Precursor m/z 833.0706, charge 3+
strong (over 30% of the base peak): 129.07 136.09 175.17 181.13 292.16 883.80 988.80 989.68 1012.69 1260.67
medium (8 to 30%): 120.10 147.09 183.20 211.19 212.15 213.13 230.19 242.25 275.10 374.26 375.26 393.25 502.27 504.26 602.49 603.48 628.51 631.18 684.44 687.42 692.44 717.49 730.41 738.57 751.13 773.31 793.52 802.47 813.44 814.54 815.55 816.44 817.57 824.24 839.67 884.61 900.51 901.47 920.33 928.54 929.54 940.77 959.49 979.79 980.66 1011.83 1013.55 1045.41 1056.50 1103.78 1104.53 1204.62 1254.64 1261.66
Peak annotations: imm(F) 120.10, imm(Y) 136.09, y1+ 175.17, b2+ 292.16, b3-H2O+ 375.26, b3+ 393.25, b4-H2O+ 504.26, y10++ 602.49, y11++ 631.18, y6+ 684.44, y12++ 687.42, y7+ 813.44, y7+ iso1 814.54, y15++ 883.80, y8+ 928.54, y8+ iso1 929.54, b17++ or y17-H2O++ 979.79, y17++ 988.80, y9+ 1056.50, y19++ 1103.78, b19++ 1104.53, y11+ 1260.67, y11+ iso1 1261.66
What it could be:
#1 YQTEPLYQTLGFKDEGSHLDR: very high
Monoisotopic mass: 2496.1921 Da | Precursor mass error: -0.9 ppm | Matched intensity: 46%

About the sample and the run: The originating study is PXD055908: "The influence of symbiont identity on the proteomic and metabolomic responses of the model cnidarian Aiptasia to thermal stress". Species: Exaiptasia diaphana. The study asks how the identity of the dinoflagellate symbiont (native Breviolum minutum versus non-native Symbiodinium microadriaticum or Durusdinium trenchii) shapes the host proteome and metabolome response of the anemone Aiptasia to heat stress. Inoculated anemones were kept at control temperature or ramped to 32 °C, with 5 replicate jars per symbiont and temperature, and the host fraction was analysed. Host fraction separated from symbionts by centrifugation, freeze-dried; proteins from metabolite-extraction pellet by filter-aided prep (SDC, reduction, alkylation, trypsin), C18 desalting; nanoLC C18 gradient, Orbitrap Fusion Lumos DDA top-20 HCD, ion-trap MS2. Experimental condition: material: host tissue fraction (symbionts removed). Peptides were produced with trypsin as the protease. The spectra come from Orbitrap Fusion Lumos, and fragmentation was by HCD. MS2 resolution: low (0.5 m/z tolerance).